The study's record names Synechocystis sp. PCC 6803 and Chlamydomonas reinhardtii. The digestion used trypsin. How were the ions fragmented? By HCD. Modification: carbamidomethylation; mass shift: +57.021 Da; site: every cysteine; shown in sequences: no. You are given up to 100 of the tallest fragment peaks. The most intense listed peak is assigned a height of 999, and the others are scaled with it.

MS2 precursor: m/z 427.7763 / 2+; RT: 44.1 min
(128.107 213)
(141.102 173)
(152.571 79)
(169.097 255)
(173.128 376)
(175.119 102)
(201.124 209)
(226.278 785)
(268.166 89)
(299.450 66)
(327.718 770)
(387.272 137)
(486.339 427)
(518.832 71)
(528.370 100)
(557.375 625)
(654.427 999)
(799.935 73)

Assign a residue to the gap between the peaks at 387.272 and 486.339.
The step is 99.067; valine (V) has residue mass 99.068 and matches it.

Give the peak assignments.
141.102 is internal-PA-CO | 169.097 is internal-PA | 173.128 is a2 | 175.119 is y1 | 201.124 is b2 | 268.166 is internal-PAV | 327.718 is y6++ | 387.272 is y3 | 486.339 is y4 | 557.375 is y5 | 654.427 is y6

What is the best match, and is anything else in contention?
VTPAVVIR
Confidence in the match: near certain, 99%

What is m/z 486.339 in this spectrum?
The signal at m/z 486.339 is annotated y4: the last 4 residues (VVIR), charge 1+.

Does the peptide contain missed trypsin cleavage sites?
Zero missed sites.

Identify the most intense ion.
That's y6 at m/z 654.427, in other words the last 6 residues (PAVVIR), charge 1+.